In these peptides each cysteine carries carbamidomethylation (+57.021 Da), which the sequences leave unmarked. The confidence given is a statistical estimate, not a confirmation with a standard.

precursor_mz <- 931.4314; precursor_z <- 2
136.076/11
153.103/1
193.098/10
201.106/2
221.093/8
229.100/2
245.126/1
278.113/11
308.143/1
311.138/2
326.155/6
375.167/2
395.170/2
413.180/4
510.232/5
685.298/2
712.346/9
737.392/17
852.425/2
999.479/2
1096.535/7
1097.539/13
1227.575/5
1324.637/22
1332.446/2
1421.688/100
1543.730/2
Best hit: GYGYPPMPFDGTLFGSR, 0.99
Modifications: none
Formula: C87H120N20O24S
Calculated monoisotopic mass: 1860.8505 Da
Matched intensity: 83%
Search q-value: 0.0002
Peak annotations: 136.076: imm(Y), 193.098: a2, 201.106: int PM-CO, 221.093: b2, 229.100: int PM, 245.126: y2-NH3, 278.113: b3, 326.155: int PPM, 685.298: int PPMPFD, 737.392: y7, 852.425: y8, 999.479: y9, 1096.535: y10, 1227.575: y11, 1324.637: y12, 1421.688: y13

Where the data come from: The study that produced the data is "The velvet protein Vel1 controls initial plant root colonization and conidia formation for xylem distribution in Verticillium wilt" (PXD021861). Biological source: Verticillium dahliae JR2. Cleaved with trypsin. The instrument in this experiment was Q Exactive HF. Peaks come from MaxQuant's processed lists, in which most multiply charged fragments are given as 1+.